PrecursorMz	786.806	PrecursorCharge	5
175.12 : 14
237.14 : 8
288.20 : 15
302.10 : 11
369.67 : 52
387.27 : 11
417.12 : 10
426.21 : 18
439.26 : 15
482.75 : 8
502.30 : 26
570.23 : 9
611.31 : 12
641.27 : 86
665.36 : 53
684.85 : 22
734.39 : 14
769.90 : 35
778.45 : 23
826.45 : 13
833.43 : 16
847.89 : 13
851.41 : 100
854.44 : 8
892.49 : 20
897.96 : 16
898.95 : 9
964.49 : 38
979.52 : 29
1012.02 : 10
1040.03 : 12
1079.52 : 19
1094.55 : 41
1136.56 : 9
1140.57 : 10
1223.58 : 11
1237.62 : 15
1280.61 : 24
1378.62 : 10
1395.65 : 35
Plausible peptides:
1) LTHDKTPGTVGNFVALAEGNLENSVKPQGTPYYNGLK, 90%
Elemental formula: C175H273N47O56 | Share of listed intensity explained: 20% | Backbone bonds with an ion: 12 of 36 | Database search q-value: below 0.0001 | Measured neutral mass: 3928.994 Da | Residues the ladder does not order: L1-N12, A17-E18, G19-N20, N23-K26, Q28-T30, P31-K37
Interpreted peaks:
175.12 : 14 n/a
237.14 : 8 n/a
288.20 : 15 n/a
302.10 : 11 n/a
369.67 : 52 n/a
387.27 : 11 n/a
417.12 : 10 n/a
426.21 : 18 n/a
439.26 : 15 n/a
482.75 : 8 n/a
502.30 : 26 n/a
570.23 : 9 n/a
611.31 : 12 b12^2+
641.27 : 86 n/a
665.36 : 53 n/a
684.85 : 22 b13^2+
734.39 : 14 b14^2+
769.90 : 35 b15^2+
778.45 : 23 n/a
826.45 : 13 b16^2+
833.43 : 16 y15^2+
847.89 : 13 n/a
851.41 : 100 n/a
854.44 : 8 y7
892.49 : 20 n/a
897.96 : 16 y16^2+
898.95 : 9 n/a
964.49 : 38 n/a
979.52 : 29 n/a
1012.02 : 10 b20^2+
1040.03 : 12 y19^2+
1079.52 : 19 n/a
1094.55 : 41 n/a
1136.56 : 9 n/a
1140.57 : 10 y10
1223.58 : 11 n/a
1237.62 : 15 y11
1280.61 : 24 n/a
1378.62 : 10 n/a
1395.65 : 35 n/a
Probably co-isolated: HVSMDAPLIDGEDSNLYDVLR (3+, m/z 787.05): y1 175.12, b2 237.14, y2 288.20, y3 387.27, y4 502.30, b5 570.23, b6 641.27, y5 665.36, y6 778.45, b8 851.41, y7 892.49, b9 964.49, y8 979.52, b10 1079.52, y9 1094.55, y10 1223.58, y11 1280.61, y12 1395.65

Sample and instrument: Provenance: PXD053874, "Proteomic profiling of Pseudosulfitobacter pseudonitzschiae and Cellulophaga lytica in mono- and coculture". The study's record names Cellulophaga lytica and Pseudosulfitobacter pseudonitzschiae. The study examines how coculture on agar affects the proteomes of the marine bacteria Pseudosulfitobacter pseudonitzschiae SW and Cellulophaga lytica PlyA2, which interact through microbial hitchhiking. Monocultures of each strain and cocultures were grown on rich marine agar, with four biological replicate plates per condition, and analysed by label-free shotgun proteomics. Sample details: material: cells from agar colonies; medium: RMAR agar (1.2% agar). Digestion: trypsin. For these measurements the instrument was Orbitrap Exploris 480 and fragmentation was done by HCD.